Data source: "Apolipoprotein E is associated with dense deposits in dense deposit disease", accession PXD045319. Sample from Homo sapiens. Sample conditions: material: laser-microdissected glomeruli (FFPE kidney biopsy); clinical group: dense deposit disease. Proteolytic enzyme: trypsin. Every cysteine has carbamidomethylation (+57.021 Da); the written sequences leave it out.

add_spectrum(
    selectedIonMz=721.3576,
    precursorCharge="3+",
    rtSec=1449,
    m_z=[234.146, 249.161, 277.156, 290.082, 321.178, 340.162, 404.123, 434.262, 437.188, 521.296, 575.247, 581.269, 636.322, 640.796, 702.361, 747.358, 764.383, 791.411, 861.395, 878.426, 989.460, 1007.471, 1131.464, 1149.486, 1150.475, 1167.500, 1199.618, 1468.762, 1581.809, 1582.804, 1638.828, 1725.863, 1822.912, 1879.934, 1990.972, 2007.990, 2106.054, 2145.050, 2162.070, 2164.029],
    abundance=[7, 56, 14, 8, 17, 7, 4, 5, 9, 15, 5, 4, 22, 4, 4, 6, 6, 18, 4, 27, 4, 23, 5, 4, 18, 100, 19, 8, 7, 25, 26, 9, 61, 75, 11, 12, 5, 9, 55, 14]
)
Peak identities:
1199.618  y12
1468.762  y15 +P(ox)GV
1581.809  y16 +P(ox)
791.411  y16++
1638.828  y17 +G
1725.863  y18 +S
1822.912  y19 +P
1879.934  y20 +G
2007.990  y21 +Q
340.162  b4
581.269  b7 +PSG
1990.972  y21-NH3
2162.070  parent
Likeliest peptide: GPQGPSGP(ox)P(ox)GVP(ox)GSP(ox)GSSRPGLR - outside chance, 10% / GPQGPSGP(ox)P(ox)GVPGSP(ox)GSSRP(ox)GLR - outside chance, 10% / GPQGPSGP(ox)P(ox)GVP(ox)GSPGSSRP(ox)GLR - outside chance, 10%